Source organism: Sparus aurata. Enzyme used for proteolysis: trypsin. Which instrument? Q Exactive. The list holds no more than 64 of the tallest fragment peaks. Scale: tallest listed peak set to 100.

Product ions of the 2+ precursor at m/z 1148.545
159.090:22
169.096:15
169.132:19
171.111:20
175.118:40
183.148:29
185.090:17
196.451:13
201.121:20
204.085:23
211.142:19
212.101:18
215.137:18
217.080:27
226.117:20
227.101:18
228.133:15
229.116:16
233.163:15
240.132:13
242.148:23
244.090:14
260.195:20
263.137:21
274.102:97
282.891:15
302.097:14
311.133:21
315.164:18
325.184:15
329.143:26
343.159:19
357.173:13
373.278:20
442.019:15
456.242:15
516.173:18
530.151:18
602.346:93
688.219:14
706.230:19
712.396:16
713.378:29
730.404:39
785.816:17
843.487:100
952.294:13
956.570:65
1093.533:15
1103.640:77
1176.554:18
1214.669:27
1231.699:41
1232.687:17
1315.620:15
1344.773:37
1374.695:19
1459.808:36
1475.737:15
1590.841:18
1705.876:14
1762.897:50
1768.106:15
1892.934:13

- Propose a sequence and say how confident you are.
  TDGMEGDMDLQFLLQGGDLLK (confidence 99%)

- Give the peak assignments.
  201.121 (int DL-CO), 217.080 (b2), 229.116 (int DL), 242.148 (int LQ), 260.195 (y2), 274.102 (b3), 302.097 (int EGD), 343.159 (int GGDL), 357.173 (int DLQ), 373.278 (y3), 516.173 (b5-H2O), 602.346 (y6), 688.219 (b7-H2O), 706.230 (b7), 712.396 (y7-H2O), 713.378 (y7-NH3), 730.404 (y7), 843.487 (y8), 952.294 (b9), 956.570 (y9), 1103.640 (y10), 1214.669 (y11-NH3), 1231.699 (y11), 1344.773 (y12), 1459.808 (y13), 1590.841 (y14), 1705.876 (y15), 1762.897 (y16)